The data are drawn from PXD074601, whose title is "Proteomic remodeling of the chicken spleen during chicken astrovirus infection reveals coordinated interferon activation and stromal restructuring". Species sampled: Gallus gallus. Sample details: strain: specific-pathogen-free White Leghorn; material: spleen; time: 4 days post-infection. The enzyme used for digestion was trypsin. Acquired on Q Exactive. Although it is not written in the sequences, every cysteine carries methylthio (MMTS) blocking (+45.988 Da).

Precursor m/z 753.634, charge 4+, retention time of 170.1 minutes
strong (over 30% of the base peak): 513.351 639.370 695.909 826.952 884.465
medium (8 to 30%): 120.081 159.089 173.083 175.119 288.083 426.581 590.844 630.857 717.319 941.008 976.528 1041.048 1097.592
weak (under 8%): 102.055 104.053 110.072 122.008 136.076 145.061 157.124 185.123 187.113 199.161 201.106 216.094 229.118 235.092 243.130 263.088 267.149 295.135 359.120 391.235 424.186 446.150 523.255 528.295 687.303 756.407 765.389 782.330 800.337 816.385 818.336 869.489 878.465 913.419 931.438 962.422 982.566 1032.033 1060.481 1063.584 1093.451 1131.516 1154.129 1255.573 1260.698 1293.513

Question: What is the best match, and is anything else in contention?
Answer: DGN[Deamidated]ASGTTLLEALDCILPPTRPTDKPLR
Conf.: 95%

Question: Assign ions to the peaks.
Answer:
immonium E 102.06
a_2 145.06
y_1 175.12
LD internal 229.12
CI-CO internal 235.09
CI internal 263.09
b_3 288.08
b_4 359.12
y_11^3 426.58
b_5 446.15
y_4 513.35
y_10^2 590.84
y_11-NH3^2 630.86
y_11^2 639.37
y_12^2 695.91
b_9-H2O 800.34
y_14^2 826.95
y_15^2 884.47
b_10-H2O 913.42
b_10 931.44
y_16^2 941.01
y_17^2 976.53
y_18-H2O^2 1032.03
y_18^2 1041.05
b_11 1060.48
y_19^2 1097.59
b_12 1131.52
y_20^2 1154.13
y_11-NH3 1260.70